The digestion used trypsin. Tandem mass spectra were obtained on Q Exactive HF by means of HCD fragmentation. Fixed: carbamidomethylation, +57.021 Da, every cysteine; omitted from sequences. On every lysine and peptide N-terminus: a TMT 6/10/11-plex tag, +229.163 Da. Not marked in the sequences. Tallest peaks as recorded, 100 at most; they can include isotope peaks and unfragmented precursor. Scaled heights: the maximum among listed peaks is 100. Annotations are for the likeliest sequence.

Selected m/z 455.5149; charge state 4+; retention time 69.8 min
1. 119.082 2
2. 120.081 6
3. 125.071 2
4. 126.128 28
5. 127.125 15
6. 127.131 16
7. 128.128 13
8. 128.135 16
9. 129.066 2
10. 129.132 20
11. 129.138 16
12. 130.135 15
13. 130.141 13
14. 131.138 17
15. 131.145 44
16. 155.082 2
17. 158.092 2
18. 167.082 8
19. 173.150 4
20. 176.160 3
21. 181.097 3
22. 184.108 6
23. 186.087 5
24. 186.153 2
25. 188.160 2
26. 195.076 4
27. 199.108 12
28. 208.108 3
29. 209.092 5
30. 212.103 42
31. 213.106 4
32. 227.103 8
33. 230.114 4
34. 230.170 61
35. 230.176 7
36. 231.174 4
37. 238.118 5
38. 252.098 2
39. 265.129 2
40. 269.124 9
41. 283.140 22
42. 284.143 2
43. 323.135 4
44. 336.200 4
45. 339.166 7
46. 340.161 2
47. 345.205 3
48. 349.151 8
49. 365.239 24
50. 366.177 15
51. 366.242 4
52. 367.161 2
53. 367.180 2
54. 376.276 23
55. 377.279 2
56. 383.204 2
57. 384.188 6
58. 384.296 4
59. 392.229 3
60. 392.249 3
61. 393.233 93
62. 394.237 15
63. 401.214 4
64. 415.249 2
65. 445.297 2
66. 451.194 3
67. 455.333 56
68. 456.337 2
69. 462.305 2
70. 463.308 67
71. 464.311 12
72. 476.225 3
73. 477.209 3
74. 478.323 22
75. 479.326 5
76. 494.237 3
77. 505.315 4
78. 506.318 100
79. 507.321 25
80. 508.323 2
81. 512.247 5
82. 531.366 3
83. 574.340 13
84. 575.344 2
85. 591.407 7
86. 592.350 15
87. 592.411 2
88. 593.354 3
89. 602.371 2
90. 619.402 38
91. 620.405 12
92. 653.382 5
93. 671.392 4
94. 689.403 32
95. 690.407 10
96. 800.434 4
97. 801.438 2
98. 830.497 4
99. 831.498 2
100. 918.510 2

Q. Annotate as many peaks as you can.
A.
376.276,y1
463.308,y2
592.350,y3
689.403,y4
345.205,y4 2+
918.510,y6
393.233,b1
506.318,b2
619.402,b3
830.497,b5
445.297,y2-H2O
574.340,y3-H2O
671.392,y4-H2O
336.200,y4-H2O 2+
800.434,y5-NH3
365.239,a1
478.323,a2
591.407,a3
158.092,internal NA-CO
184.108,internal PN-CO
186.087,internal NA
199.108,internal PE-CO
209.092,internal PE-H2O
212.103,internal PN
227.103,internal PE
230.114,internal TQ
283.140,internal PNA
384.188,internal PNAT
512.247,internal PNATQ
230.170,cleaved tag
126.128,reporter ion
127.125,reporter ion
127.131,reporter ion
128.128,reporter ion
128.135,reporter ion
129.132,reporter ion
129.138,reporter ion
130.135,reporter ion
130.141,reporter ion
131.138,reporter ion
131.145,reporter ion
213.106,internal PN isotope
231.174,cleaved tag isotope
284.143,internal PNA isotope
366.242,a1 isotope
377.279,y1 isotope
394.237,b1 isotope
464.311,y2 isotope
479.326,a2 isotope
507.321,b2 isotope
508.323,b2 2nd isotope
575.344,y3-H2O isotope
592.411,a3 isotope
593.354,y3 isotope
620.405,b3 isotope
690.407,y4 isotope
801.438,y5-NH3 isotope
831.498,b5 isotope

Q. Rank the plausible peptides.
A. YLIPNATQPESK
Estimated confidence: 0.99

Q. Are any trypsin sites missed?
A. Missed cleavages: none.

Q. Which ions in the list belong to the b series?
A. b1, b2, b3 and b5.

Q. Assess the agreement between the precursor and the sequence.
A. Since the calculated m/z is 455.5146, the error works out to +0.7 ppm.